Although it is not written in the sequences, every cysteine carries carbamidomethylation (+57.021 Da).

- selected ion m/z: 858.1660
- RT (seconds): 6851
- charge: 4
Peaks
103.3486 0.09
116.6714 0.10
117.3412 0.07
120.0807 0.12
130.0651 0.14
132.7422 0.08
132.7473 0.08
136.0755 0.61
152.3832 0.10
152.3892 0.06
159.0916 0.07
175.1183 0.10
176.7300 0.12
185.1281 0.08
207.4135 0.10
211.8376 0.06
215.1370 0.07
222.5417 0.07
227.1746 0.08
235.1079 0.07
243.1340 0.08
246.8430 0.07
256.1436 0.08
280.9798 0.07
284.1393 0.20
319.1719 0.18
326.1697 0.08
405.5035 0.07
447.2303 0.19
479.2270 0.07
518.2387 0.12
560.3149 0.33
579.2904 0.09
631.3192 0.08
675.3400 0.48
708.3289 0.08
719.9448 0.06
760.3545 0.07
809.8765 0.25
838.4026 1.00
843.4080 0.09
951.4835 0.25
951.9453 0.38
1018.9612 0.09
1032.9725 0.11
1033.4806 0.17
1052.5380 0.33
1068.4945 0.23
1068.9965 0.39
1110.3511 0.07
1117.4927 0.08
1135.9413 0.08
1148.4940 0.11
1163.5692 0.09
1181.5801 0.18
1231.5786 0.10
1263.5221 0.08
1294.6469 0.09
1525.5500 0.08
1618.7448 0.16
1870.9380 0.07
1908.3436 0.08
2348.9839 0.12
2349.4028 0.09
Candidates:
#1 VAEAHAENYYDKQVPWYALETLYDLQSGR, confident
Modified residues: none; Formula: C156H225N39O49; Monoisotopic mass: 3428.6313 Da; Precursor mass error: +1.0 ppm; Cleavages seen: 16 of 28; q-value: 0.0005; Precursor neutral mass: 3428.635 Da; Order not fixed by the main ion series: V1-A6, N8-Y10, K12-V14, P15-Y17, S27-G28
Marked peaks:
m/z 136.0755: immonium Y
m/z 159.0916: immonium W
m/z 175.1183: y1
m/z 185.1281: int(AL)
m/z 215.1370: int(TL)
m/z 235.1079: int(YA)
m/z 243.1340: int(LE)
m/z 256.1436: int(PW-28)
m/z 284.1393: int(PW)
m/z 319.1719: y3
m/z 447.2303: y4
m/z 518.2387: int(PWYA)
m/z 560.3149: y5
m/z 579.2904: b6
m/z 631.3192: int(PWYAL)
m/z 675.3400: y6
m/z 708.3289: b7
m/z 809.8765: b14^2+
m/z 838.4026: y7
m/z 951.4835: y8
m/z 1032.9725: b17^2+
m/z 1033.4806: b17^2+ M+1
m/z 1052.5380: y9
m/z 1068.4945: b18^2+
m/z 1068.9965: b18^2+ M+1
m/z 1148.4940: b10
m/z 1163.5692: y10-18
m/z 1181.5801: y10
m/z 1263.5221: b11
m/z 1618.7448: b14

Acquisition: The sample was digested using trypsin. For these measurements the instrument was Q Exactive HF.